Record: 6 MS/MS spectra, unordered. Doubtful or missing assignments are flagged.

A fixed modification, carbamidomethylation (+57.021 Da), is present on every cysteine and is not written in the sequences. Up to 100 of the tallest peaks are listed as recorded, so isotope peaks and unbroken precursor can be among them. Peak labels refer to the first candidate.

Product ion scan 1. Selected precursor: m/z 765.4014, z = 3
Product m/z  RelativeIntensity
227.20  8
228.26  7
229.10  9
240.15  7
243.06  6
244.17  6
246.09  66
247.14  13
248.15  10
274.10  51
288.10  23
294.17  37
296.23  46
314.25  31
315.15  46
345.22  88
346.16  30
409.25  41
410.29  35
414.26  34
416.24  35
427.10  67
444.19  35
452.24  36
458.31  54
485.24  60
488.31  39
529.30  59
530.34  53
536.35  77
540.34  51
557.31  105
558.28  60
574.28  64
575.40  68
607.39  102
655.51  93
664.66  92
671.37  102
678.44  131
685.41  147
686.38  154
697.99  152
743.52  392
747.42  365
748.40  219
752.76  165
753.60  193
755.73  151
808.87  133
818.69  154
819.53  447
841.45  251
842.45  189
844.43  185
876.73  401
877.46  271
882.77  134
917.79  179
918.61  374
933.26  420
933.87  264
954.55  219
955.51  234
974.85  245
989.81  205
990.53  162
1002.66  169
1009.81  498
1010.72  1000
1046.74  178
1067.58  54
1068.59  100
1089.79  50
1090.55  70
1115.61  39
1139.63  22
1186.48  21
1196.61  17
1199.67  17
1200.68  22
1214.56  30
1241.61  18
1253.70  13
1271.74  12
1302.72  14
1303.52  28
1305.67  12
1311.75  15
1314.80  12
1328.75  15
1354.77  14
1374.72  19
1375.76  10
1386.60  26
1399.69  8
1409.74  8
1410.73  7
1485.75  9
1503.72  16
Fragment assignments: y2 294.17, y4 536.35, y5 607.39, y6 678.44, y10 1090.55, y18(2+) 918.61, b4 458.31, b6 686.38, b13 1303.52, b15 1503.72, b15(2+) 752.76, b16(2+) 808.87, b17(2+) 844.43, b8-NH3 841.45, b12-H2O 1186.48, b14-H2O 1386.60, a3 315.15, b15-H2O(2+) or b7 743.52
Peptide candidates: {"VQDDEVGDGTTSVTVLAAELLR[Label:13C(6)]": 0.55}

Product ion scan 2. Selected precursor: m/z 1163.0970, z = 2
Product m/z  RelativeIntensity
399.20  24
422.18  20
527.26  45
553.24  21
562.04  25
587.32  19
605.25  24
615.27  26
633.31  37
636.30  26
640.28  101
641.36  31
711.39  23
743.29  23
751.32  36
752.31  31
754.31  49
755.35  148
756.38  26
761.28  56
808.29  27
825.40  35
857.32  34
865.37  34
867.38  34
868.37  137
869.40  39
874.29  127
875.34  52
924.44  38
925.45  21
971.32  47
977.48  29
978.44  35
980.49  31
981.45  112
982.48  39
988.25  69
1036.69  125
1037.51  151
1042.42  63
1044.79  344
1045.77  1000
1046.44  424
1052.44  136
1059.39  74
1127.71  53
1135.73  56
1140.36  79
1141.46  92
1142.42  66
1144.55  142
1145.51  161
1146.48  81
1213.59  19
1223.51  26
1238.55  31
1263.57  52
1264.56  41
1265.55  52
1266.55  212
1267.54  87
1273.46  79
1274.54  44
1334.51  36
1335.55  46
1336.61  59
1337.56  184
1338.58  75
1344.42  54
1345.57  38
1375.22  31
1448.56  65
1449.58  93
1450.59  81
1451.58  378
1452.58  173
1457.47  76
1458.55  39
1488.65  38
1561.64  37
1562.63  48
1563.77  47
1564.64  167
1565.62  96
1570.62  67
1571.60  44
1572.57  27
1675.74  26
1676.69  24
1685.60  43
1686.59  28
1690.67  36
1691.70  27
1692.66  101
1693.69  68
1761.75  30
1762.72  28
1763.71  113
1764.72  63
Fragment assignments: y4 422.18, y5 553.24, y6 640.28, y7 755.35, y8 868.37, y9 981.45, y10 1052.44, y12 1266.55, y13 1337.56, y14 1451.58, y15 1564.64, y16 1692.66, y17 1763.71, y20(2+) 1045.77, b5 562.04, b7 761.28, b8 874.29, b9 988.25, b10 1059.39, b12 1273.46, b13 1344.42, b15 1570.62, y16-NH3 1675.74, b6-H2O 615.27, b7-H2O 743.29, b8-NH3 857.32, b9-NH3 971.32, b10-NH3 1042.42, b11-H2O 1140.36, b11-NH3 1141.46, a6 605.25, y6 isotope 641.36, y7 isotope 756.38, y8 isotope 869.40, b8 isotope 875.34, y9 isotope 982.48, b11-NH3 isotope 1142.42, y12 isotope 1267.54, b12 isotope 1274.54, y13 isotope 1338.58, b13 isotope 1345.57, y14 isotope 1452.58, y15 isotope 1565.62, b15 isotope 1571.60, y16-NH3 isotope 1676.69, y16 isotope 1693.69, y17 isotope 1764.72
Peptide candidates: {"YAPTEAQLNAVDALIDSMSLAK[Label:2H(4)]": 0.99}
Mods: a SILAC label on K22; Molecular formula: C101H161[2H]4N25O35S; Intensity explained: 59%

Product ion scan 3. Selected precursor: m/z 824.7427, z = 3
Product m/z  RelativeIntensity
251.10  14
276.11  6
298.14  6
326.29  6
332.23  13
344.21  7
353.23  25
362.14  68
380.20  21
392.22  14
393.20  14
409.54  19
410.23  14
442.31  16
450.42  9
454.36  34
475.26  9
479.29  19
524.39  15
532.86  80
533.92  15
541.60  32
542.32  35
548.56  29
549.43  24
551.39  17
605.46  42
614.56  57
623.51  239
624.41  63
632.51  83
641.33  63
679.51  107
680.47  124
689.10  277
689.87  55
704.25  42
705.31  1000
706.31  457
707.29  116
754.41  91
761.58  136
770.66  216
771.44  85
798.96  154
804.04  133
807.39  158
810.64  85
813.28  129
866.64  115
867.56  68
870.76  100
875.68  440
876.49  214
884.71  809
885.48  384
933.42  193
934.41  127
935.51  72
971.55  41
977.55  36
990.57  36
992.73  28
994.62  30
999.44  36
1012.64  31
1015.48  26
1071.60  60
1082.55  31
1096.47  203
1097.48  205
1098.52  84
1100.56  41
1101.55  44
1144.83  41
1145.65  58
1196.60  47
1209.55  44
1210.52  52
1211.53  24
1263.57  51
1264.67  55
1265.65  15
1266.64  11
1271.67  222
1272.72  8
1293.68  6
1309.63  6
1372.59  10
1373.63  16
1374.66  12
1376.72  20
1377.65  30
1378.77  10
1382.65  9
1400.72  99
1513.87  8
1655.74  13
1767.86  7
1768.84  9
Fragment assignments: y5 705.31, y5(2+) 353.23, y7 933.42, y8 1096.47, y9 1209.55, y9(2+) 605.46, y10 1372.59, b5 641.33, b9 999.44, b10 1100.56, b11 1263.57, b11(2+) 632.51, b12 1376.72, b12(2+) 689.10, b13(2+) 770.66, b15 1767.86, b15(2+) 884.71, y13-H2O(2+) 807.39, b10-H2O 1082.55, b13-H2O(2+) 761.58, b15-H2O(2+) 875.68, b11-H2O(2+) or b5-H2O 623.51, y5 isotope 706.31, y7 isotope 934.41, b15 isotope 1768.84
Peptide candidates: {"R[Label:13C(6)15N(4)]FQAQSLGTTYIYDIPEM[Oxidation]FR[Label:13C(6)15N(4)]": 0.98}
Mods: a heavy SILAC label on R1, oxidation on M18 and a heavy SILAC label on R20; Molecular formula: C99[13C]12H166N20[15N]8O33S; Intensity explained: 54%

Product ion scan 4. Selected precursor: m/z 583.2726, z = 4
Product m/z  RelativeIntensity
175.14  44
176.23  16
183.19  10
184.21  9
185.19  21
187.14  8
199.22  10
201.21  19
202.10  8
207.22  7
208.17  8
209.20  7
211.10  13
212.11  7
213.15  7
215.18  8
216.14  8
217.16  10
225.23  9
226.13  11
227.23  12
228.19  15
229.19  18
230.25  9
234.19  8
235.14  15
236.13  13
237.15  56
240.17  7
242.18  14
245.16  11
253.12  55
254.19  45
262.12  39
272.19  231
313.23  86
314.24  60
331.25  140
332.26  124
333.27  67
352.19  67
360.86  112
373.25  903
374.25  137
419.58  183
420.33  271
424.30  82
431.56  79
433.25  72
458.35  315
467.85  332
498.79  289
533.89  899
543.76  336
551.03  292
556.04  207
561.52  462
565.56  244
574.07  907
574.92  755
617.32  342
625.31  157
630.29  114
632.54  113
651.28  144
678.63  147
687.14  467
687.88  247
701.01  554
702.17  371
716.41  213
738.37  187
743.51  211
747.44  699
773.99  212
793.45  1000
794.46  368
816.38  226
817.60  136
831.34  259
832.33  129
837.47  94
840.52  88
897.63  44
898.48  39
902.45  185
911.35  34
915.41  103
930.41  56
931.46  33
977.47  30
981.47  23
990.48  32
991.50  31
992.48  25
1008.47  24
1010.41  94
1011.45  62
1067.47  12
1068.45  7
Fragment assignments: y1 185.19, y2 272.19, y4 458.35, y7 831.34, y8 930.41, y11(2+) 678.63, y12(2+) 747.44, y12(3+) 498.79, y14(2+) 840.52, y15(2+) 897.63, b4 424.30, b6 651.28, b7 738.37, b8 837.47, b8(2+) 419.58, b11(2+) 632.54, b12(2+) 701.01, b12(3+) 467.85, b14(3+) 543.76, b16(3+) 625.31, b18(3+) 687.14, y7 isotope 832.33, y8 isotope 931.46
Peptide candidates: {"R[Label:13C(6)15N(4)]VSALNSVHCEHVEDEGESR[Label:13C(6)15N(4)]": 0.99}
Mods: a heavy SILAC label on R1 and a heavy SILAC label on R20; Molecular formula: C80[13C]12H148N24[15N]8O36S; Intensity explained: 32%

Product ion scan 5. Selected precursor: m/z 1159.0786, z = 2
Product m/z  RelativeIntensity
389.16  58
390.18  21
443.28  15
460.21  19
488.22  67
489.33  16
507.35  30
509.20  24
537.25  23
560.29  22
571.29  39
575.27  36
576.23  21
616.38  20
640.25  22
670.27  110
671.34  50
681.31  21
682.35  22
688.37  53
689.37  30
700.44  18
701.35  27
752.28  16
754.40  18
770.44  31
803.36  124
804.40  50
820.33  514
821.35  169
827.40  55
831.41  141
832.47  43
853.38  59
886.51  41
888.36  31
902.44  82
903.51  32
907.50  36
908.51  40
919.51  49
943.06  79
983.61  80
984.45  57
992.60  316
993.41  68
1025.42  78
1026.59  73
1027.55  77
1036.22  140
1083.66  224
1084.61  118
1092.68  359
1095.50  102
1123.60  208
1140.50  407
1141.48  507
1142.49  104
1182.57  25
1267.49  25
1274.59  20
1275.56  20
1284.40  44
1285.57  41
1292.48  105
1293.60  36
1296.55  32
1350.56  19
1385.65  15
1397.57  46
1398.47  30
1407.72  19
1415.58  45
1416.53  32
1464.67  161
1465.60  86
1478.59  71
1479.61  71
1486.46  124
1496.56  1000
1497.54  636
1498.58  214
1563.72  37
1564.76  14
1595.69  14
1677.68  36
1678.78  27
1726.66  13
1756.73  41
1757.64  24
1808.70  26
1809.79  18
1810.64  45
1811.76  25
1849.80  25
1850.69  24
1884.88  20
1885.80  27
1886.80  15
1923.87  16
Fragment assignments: y4 507.35, y7 831.41, y8 902.44, y12 1292.48, y14 1464.67, y15 1563.72, y16 1677.68, y18 1849.80, b6 640.25, b8 853.38, b10 1025.42, b14 1415.58, b15 1486.46, b18 1810.64, b19 1923.87, y12-H2O 1274.59, b14-H2O 1397.57, y7 isotope 832.47, y8 isotope 903.51, y12 isotope 1293.60, b14 isotope 1416.53, y14 isotope 1465.60, y15 isotope 1564.76, y16 isotope 1678.78, b18 isotope 1811.76, y18 isotope 1850.69
Peptide candidates: {"YGK[Label:2H(4)]DATNVGDEGGFAPNILENK[Label:2H(4)]": 0.90}
Mods: a SILAC label on K3 and a SILAC label on K22; Molecular formula: C100H145[2H]8N27O36; Intensity explained: 16%

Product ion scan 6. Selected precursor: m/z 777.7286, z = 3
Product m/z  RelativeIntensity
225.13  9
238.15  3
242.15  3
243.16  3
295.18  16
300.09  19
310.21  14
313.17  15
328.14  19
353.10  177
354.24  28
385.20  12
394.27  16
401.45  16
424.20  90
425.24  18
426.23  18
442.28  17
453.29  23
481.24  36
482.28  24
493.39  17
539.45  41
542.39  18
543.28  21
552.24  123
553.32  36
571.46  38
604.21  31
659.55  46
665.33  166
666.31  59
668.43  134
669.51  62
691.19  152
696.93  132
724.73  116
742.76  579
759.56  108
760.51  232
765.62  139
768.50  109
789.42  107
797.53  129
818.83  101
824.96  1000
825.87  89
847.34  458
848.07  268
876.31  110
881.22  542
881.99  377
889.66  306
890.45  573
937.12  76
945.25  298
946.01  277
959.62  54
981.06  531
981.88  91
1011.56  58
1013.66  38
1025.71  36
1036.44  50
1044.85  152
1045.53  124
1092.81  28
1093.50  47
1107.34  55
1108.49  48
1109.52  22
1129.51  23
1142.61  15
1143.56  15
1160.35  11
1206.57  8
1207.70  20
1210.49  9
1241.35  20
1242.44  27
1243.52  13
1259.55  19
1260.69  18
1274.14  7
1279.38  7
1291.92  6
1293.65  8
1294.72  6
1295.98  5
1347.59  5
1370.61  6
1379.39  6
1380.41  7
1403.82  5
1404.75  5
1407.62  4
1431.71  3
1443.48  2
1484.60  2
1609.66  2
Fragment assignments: y10 1207.70, y10(2+) 604.21, y11(2+) 668.43, y12(2+) 724.73, y13(2+) 789.42, y14(2+) 824.96, y15(2+) 881.22, y17(2+) 981.06, y18(2+) 1044.85, y4-H2O 453.29, y11-H2O(2+) 659.55, y18-H2O(3+) 691.19, b3-H2O 353.10, b4-H2O 424.20, b5-H2O 552.24, b6-H2O 665.33, b4-H2O isotope 425.24
Peptide candidates: {"ELQAQIAELQEDFESEK[Label:2H(4)]ASR[Label:13C(6)]": 0.99}
Mods: a SILAC label on K17 and a heavy SILAC label on R20; Molecular formula: C92[13C]6H153[2H]4N27O38; Intensity explained: 37%

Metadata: Sample from Homo sapiens. The study searches for cellular proteins that bind the interferon-induced antiviral protein MX2 in human 293T cells. Tagged MX2, MX1, the MX2 R11-13A mutant, GFP or GFP fused to the MX2 amino-terminal domain, or empty vector were over-expressed in cells labelled by 3-plex SILAC, affinity purified, pooled and compared by binding protein ratios. SILAC-labelled 293T cells transfected with tagged constructs; streptavidin affinity purification; pooled samples on SDS-PAGE, in-gel trypsin digestion; nanoLC C18 reversed phase, Orbitrap Velos Pro, data-dependent Top20 CID. Peptides were produced with trypsin as the protease. Mass spectrometer: LTQ Orbitrap Velos. Fragment masses are of low resolution, good to about 0.5 m/z.